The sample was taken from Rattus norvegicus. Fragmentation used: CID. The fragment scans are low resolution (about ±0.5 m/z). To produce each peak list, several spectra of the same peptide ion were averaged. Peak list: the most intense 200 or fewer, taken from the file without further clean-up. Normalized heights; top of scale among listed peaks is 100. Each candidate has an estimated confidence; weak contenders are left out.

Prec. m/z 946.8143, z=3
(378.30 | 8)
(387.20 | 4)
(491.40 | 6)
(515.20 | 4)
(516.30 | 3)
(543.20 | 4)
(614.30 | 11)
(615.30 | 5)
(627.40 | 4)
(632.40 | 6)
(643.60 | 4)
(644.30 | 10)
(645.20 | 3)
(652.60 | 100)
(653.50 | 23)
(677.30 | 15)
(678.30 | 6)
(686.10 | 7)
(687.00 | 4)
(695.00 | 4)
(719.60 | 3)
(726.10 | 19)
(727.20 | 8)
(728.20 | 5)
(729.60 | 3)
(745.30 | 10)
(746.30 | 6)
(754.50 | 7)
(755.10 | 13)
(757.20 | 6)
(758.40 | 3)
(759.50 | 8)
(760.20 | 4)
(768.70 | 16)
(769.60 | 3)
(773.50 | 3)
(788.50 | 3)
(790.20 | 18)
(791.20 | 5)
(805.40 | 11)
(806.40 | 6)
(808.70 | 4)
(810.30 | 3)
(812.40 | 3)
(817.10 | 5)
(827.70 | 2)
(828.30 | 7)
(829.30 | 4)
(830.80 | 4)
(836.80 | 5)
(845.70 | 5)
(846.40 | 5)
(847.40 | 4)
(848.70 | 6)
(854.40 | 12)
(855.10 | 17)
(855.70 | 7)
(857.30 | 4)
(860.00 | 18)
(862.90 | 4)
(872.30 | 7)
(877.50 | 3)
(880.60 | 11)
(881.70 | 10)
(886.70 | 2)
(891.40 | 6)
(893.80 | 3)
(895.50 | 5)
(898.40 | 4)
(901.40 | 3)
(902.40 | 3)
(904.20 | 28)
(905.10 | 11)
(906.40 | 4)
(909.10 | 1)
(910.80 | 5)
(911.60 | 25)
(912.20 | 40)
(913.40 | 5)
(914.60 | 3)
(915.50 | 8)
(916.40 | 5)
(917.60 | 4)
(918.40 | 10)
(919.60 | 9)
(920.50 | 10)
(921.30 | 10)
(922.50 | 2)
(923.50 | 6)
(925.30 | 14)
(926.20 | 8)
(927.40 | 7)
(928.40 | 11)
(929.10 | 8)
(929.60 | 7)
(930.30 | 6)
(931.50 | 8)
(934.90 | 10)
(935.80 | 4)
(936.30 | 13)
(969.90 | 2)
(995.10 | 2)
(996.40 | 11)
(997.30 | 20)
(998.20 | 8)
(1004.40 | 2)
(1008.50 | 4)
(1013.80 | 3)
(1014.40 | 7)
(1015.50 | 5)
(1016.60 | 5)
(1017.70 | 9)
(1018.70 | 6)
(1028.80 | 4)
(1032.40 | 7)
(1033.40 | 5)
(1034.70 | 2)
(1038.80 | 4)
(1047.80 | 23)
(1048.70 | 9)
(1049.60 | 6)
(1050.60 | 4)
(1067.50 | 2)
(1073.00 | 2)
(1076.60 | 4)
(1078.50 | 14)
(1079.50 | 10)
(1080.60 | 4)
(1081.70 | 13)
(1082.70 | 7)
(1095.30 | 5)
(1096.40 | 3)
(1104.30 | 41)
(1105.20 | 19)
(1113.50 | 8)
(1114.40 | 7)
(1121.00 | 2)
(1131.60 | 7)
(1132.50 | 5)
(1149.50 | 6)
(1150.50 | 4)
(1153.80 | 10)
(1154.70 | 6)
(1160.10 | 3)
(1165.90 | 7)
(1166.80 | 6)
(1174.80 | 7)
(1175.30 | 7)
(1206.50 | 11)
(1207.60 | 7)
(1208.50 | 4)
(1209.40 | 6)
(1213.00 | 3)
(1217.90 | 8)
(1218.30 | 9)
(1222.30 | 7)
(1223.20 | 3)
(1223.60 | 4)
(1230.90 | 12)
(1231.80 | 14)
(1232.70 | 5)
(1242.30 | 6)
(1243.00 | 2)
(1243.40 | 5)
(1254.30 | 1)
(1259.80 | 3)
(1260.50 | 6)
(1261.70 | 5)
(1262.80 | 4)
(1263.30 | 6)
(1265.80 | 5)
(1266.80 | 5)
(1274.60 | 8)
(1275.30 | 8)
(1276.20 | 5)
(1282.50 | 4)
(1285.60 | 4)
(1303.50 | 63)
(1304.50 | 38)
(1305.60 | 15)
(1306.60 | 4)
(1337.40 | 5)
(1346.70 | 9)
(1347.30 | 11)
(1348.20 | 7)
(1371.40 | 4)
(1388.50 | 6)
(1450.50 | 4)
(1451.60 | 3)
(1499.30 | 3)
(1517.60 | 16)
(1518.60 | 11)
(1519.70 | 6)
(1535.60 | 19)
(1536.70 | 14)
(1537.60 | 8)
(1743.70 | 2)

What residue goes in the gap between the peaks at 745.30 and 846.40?
The match is threonine (T): gap 101.10, residue mass 101.05.

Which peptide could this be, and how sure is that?
EFQQVLTWVEKFPGAC[Carbamidomethyl]LQWLSGSK
Confidence in the match: secure

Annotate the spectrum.
y4 378.30; b5-H2O 614.30; b5-H2O isotope 615.30; y12++ 652.60; y6 677.30; y6 isotope 678.30; y13++ 726.10; b6 745.30; b6 isotope 746.30; b12-H2O++ 759.50; b12++ 768.70; y14++ 790.20; y7 805.40; y7 isotope 806.40; b7 846.40; y15++ 854.40; y8 918.40; y17++ 997.30; b17++ 1017.70; b8 1032.40; b8 isotope 1033.40; y18++ 1047.80; y9 1078.50; y9 isotope 1079.50; b18++ 1081.70; y19++ 1104.30; b9-H2O 1113.50; b9-H2O isotope 1114.40; y10 1149.50; y10 isotope 1150.50; y20++ 1153.80; y11 1206.50; y11 isotope 1207.60; y21++ 1217.90; b20++ 1230.90; b10 1260.50; b10 isotope 1261.70; b21++ 1274.60; y12 1303.50; y12 isotope 1304.50; b23++ 1346.70; b12 1535.60; b12 isotope 1536.70

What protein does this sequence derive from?
Cytochrome P450 4A14 (Cyp4a14, P20817), residues 68 to 91.

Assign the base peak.
m/z 652.60 is assigned as y12++, that is, the last 12 residues (PGACLQWLSGSK), charge 2+.

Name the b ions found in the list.
b6, b7, b8, b10, b12, b17, b18, b20, b21 and b23.